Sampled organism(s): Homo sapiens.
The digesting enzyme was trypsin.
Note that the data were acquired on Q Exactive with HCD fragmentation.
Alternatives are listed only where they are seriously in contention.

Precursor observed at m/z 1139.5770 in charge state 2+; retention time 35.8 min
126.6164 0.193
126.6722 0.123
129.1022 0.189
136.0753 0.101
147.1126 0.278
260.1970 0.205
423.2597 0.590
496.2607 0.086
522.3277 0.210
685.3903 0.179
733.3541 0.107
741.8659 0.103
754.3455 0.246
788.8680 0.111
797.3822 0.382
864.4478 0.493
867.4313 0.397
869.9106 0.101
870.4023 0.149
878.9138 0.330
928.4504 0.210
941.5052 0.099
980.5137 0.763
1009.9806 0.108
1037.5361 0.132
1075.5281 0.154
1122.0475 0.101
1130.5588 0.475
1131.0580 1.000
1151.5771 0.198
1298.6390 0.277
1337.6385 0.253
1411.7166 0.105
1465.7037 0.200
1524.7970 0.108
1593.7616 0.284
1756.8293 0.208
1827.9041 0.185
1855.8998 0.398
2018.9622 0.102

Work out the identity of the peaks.
129.1022 y_1-H2O
136.0753 Y immonium
147.1126 y_1
260.1970 y_2
423.2597 y_3
496.2607 b_4
522.3277 y_4
685.3903 y_5
733.3541 b_13^2
754.3455 b_6
788.8680 b_14-NH3^2
797.3822 b_14^2
867.4313 b_7
869.9106 b_15-H2O^2
870.4023 b_15-NH3^2
878.9138 b_15^2
928.4504 b_16^2
941.5052 y_7
980.5137 b_8
1009.9806 b_17^2
1037.5361 b_9
1130.5588 precursor-H2O^2
1131.0580 precursor-NH3^2
1151.5771 b_10
1298.6390 y_11
1337.6385 b_12
1411.7166 y_12
1465.7037 b_13
1524.7970 y_13
1593.7616 b_14
1756.8293 b_15
1827.9041 a_16
1855.8998 b_16
2018.9622 b_17

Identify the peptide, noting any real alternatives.
NPQREEIIGNGEQQYVYLK (99%)

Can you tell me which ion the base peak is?
The peak at m/z 1131.0580 is assigned to precursor-NH3^2, which represents the whole peptide after loss of ammonia.

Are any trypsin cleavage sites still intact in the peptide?
The peptide has 1, after R4.